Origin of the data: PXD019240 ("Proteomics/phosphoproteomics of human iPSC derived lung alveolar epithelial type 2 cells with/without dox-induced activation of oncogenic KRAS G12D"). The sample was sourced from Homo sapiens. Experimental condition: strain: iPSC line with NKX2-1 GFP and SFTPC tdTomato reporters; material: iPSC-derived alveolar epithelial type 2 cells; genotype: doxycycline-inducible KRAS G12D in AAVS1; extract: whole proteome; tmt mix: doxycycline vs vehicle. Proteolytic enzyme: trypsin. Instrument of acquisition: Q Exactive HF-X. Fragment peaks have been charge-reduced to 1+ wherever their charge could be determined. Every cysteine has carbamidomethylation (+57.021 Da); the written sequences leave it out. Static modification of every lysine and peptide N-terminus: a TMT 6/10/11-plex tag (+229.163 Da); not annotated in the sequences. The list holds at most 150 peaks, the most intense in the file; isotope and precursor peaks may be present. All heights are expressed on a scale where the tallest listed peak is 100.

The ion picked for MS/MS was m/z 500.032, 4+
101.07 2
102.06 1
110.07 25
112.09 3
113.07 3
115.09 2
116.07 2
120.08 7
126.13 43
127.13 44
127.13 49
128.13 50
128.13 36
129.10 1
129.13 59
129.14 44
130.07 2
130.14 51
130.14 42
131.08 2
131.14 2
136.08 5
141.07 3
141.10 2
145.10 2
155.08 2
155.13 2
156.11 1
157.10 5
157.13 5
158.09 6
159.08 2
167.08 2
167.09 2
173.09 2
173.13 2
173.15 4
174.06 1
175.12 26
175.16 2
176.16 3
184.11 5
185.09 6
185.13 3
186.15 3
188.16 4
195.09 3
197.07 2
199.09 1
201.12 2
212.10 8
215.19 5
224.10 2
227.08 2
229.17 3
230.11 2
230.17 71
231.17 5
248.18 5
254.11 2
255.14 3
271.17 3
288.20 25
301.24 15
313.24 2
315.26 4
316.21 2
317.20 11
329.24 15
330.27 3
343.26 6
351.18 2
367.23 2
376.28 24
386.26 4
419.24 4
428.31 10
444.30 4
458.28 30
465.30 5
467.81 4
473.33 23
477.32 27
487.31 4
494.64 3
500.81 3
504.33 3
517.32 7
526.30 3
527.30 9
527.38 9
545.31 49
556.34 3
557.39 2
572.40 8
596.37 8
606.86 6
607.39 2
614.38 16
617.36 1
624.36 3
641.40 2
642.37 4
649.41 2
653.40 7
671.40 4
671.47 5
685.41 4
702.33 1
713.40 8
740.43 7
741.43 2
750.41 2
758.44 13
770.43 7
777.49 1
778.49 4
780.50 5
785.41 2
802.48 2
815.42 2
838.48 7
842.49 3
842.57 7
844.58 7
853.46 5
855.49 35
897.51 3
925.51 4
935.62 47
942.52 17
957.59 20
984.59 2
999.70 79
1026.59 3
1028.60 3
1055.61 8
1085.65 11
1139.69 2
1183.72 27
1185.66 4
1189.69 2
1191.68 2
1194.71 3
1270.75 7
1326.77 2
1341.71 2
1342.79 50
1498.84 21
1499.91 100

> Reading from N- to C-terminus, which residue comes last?
Lysine (K)

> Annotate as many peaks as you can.
imm H 110.07
reporter 126.13
reporter 127.13
reporter 127.13
reporter 128.13
reporter 128.13
reporter 129.13
reporter 129.14
reporter 130.14
reporter 130.14
reporter 131.14
internal AGT-H2O 212.10
internal AGT 230.11
whole tag 230.17
whole tag 13C 231.17
a1 315.26
b1 343.26
y1 376.28
y6-H2O²⁺ 419.24
b2 458.28
y2 477.32
a3 517.32
b3-H2O 527.30
b3 545.31
y3-H2O 596.37
y3 614.38
b4-H2O 624.36
b4 642.37
y4-H2O 653.40
y4 671.40
a5 685.41
b5 713.40
y5-H2O 740.43
y5-H2O 13C 741.43
y5 758.44
b6 770.43
b7-H2O 853.46
y6 855.49

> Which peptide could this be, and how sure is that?
LDSPAGTALSPSGHTK (99%)

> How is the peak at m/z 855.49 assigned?
At m/z 855.49 the ion is y6, which denotes the last 6 residues (PSGHTK), charge 1+.